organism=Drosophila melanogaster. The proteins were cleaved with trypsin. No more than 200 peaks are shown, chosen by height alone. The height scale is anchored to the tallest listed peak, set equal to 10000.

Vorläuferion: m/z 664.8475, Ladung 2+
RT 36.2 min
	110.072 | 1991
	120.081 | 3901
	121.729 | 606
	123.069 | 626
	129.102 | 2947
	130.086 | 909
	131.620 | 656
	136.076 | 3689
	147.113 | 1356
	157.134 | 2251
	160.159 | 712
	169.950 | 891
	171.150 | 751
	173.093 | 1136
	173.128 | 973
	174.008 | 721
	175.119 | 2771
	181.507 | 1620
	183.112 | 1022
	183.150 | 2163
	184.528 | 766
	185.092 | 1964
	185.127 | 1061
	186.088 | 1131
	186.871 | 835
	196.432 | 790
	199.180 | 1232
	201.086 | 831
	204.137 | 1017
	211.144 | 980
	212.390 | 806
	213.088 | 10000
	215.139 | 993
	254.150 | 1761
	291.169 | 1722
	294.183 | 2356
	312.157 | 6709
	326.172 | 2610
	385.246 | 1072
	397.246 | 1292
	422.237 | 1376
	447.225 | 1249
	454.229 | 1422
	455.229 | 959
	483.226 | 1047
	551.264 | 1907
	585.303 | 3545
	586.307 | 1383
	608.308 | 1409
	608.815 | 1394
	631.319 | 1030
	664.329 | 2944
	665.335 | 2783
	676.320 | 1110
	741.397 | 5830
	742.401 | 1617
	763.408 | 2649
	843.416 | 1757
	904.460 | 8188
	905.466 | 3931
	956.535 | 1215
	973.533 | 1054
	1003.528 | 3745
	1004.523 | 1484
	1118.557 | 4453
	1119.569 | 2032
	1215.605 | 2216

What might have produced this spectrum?
1. IPDVYGVYQFK: 0.99

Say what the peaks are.
120.081  imm. F
129.102  y1-18
130.086  y1-17
136.076  imm. Y
147.113  y1
183.150  a2
185.092  int PD-28
211.144  b2
213.088  int PD
294.183  y2
312.157  int PDV
326.172  b3
422.237  y3
483.226  int YGVY
551.264  y9-17^2+
585.303  y4
586.307  y4 M+1
608.308  y10^2+
608.815  y10^2+ M+1
741.397  y6
742.401  y6 M+1
904.460  y7
905.466  y7 M+1
1003.528  y8
1004.523  y8 M+1
1118.557  y9
1119.569  y9 M+1
1215.605  y10

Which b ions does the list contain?
b2 and b3.